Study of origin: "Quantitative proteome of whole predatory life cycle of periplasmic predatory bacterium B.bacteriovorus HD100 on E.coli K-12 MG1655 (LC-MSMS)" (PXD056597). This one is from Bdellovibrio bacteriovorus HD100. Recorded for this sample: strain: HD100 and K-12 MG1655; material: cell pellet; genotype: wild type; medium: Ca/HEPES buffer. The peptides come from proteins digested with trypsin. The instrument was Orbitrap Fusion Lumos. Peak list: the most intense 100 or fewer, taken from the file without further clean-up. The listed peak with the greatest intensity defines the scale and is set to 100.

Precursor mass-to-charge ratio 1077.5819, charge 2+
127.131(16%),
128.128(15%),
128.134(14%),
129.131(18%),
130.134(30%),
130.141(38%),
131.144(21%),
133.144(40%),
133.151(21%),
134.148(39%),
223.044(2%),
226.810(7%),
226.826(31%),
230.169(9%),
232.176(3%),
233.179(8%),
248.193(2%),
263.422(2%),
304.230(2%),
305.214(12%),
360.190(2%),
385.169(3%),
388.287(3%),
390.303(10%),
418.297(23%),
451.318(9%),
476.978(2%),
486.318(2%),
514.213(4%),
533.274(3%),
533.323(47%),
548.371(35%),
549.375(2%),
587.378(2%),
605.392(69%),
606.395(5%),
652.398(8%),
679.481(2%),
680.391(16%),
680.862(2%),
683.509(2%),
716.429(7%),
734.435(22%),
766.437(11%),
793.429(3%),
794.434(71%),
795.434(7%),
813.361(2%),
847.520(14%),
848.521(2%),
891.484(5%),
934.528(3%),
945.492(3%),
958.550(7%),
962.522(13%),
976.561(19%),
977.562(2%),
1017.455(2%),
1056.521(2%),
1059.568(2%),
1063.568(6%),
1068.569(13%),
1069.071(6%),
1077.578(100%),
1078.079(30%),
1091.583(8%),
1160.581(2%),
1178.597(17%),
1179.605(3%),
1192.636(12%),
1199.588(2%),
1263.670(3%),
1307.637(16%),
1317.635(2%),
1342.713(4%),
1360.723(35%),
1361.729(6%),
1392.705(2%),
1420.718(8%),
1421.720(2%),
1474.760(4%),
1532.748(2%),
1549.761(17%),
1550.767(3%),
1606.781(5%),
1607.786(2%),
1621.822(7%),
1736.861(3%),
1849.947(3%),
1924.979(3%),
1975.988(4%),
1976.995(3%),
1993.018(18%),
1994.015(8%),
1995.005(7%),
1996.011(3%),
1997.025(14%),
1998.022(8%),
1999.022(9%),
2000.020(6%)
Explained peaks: {"451.318": "y1 +K[TMTpro]", "548.371": "y2 +P", "605.392": "y3 +G", "734.435": "y4 +E", "847.520": "y5 +L", "976.561": "y6 +E", "1091.583": "y7 +D", "1192.636": "y8 +T", "1263.670": "y9 +A", "1360.723": "y10 +P", "680.862": "y10^2+", "1474.760": "y11 +N", "1621.822": "y12 +F", "1736.861": "y13 +D", "418.297": "b1 +[TMTpro]-L", "533.323": "b2 +D", "680.391": "b3 +F", "794.434": "b4 +N", "891.484": "b5 +P", "962.522": "b6 +A", "1063.568": "b7 +T", "1178.597": "b8 +D", "1307.637": "b9 +E", "1420.718": "b10 +L", "1549.761": "b11 +E", "1606.781": "b12 +G", "587.378": "y3-H2O", "716.429": "y4-H2O", "958.550": "y6-H2O", "1342.713": "y10-H2O", "945.492": "b6-NH3", "1160.581": "b8-H2O", "1532.748": "b11-NH3", "390.303": "a1", "652.398": "a3", "766.437": "a4", "934.528": "a6", "1068.569": "precursor-H2O^2+", "1077.578": "precursor^2+", "385.169": "PATD internal", "514.213": "PATDE internal", "305.214": "tag ion", "127.131": "tag reporter", "128.128": "tag reporter", "128.134": "tag reporter", "129.131": "tag reporter", "130.134": "tag reporter", "130.141": "tag reporter", "131.144": "tag reporter", "133.144": "tag reporter", "133.151": "tag reporter", "134.148": "tag reporter", "549.375": "y2 isotope", "606.395": "y3 isotope", "795.434": "b4 isotope", "848.521": "y5 isotope", "977.562": "y6 isotope", "1069.071": "precursor-H2O^2+ isotope", "1078.079": "precursor^2+ isotope", "1179.605": "b8 isotope", "1361.729": "y10 isotope", "1421.720": "b10 isotope", "1550.767": "b11 isotope", "1607.786": "b12 isotope"}
First choice: [TMTpro]-LDFNPATDELEGPK[TMTpro]
Estimated probability: 0.99
Next best: none close
PTMs: a TMTpro tag on the N-terminus and a TMTpro tag on K14
Chemical formula: C84[13C]14H154N18[15N]4O31
Monoisotopic mass: 2153.1501 Da
Bonds covered: 13 of 13
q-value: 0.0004
Protein: Aconitate hydratase A (leuC, Q6MJJ3)